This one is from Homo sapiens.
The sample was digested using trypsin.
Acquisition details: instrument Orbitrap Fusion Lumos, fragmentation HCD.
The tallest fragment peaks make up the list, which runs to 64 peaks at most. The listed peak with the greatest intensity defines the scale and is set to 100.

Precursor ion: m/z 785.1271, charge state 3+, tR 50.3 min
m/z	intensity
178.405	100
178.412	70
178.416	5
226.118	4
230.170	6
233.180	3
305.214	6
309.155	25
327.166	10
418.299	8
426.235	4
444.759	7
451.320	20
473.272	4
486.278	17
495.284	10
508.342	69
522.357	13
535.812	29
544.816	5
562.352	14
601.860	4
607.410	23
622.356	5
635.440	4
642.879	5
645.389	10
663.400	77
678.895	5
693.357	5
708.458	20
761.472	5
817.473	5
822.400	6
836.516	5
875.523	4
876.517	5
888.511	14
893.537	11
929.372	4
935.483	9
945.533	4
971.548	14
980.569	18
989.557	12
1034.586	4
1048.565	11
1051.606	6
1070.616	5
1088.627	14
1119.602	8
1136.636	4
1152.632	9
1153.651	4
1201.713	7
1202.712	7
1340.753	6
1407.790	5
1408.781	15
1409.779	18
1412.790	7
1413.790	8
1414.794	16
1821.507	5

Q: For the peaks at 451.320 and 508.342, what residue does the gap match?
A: The spacing of 57.022 matches glycine (G), whose residue mass is 57.021.

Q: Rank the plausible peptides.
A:
- [TMTpro]-SGITPGATVLTASGQTVGK[TMTpro] (99%)

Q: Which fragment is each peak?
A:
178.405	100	?
178.412	70	?
178.416	5	?
226.118	4	int PGA
230.170	6	?
233.180	3	?
305.214	6	cleaved tag
309.155	25	?
327.166	10	int TPGA
418.299	8	?
426.235	4	int PGATV
444.759	7	?
451.320	20	y1
473.272	4	?
486.278	17	?
495.284	10	?
508.342	69	y2
522.357	13	?
535.812	29	?
544.816	5	?
562.352	14	b3
601.860	4	?
607.410	23	y3
622.356	5	?
635.440	4	?
642.879	5	?
645.389	10	b4-H2O
663.400	77	b4
678.895	5	?
693.357	5	?
708.458	20	y4
761.472	5	?
817.473	5	b6
822.400	6	?
836.516	5	y5
875.523	4	y6-H2O
876.517	5	y6-NH3
888.511	14	b7
893.537	11	y6
929.372	4	?
935.483	9	?
945.533	4	?
971.548	14	b8-H2O
980.569	18	y7
989.557	12	b8
1034.586	4	y8-NH3
1048.565	11	?
1051.606	6	y8
1070.616	5	b9-H2O
1088.627	14	b9
1119.602	8	?
1136.636	4	?
1152.632	9	?
1153.651	4	?
1201.713	7	b10
1202.712	7	b10 iso1
1340.753	6	?
1407.790	5	?
1408.781	15	?
1409.779	18	?
1412.790	7	?
1413.790	8	?
1414.794	16	?
1821.507	5	?